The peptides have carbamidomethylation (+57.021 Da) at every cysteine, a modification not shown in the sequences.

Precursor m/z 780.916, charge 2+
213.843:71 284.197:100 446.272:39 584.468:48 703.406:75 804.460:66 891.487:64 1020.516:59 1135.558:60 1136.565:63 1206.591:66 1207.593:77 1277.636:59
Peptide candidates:
1. GILAADESTGSIAK[Lactyl]R (confidence 0.90)
Elemental formula: C65H113N19O25
Intensity explained: 86%
Protein: Fructose-bisphosphate aldolase A (ALDOA, P04075)
Location: 29-43
Taxon: Homo sapiens
Stretches of unproven order: G1-L3, G10-I12, A13-R15
Interpreted peaks: b3 (284.197); y3 (446.272); y6 (703.406); y7 (804.460); y8 (891.487); y9 (1020.516); y10 (1135.558); y10 13C (1136.565); y11 (1206.591); y11 13C (1207.593); y12 (1277.636)

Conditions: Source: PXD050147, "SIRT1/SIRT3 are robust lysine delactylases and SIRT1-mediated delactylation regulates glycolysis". Taxonomy: Homo sapiens. The study asks whether the sirtuins SIRT1 and SIRT3 remove lysine lactylation (Kla) and which proteins they target. Proteins from wild-type, SIRT1 knockout and SIRT3 knockout HepG2 cells were digested, and lactylated or acetylated peptides were enriched with pan-specific antibodies and quantified. The sample: strain: HepG2; material: cells; health: hepatoblastoma; genotype: wild type; extract: lysine lactylation peptide enrichment (pan anti-Kla). Protease used: trypsin. Mass spectrometer: Q Exactive HF. Fragmentation method: HCD.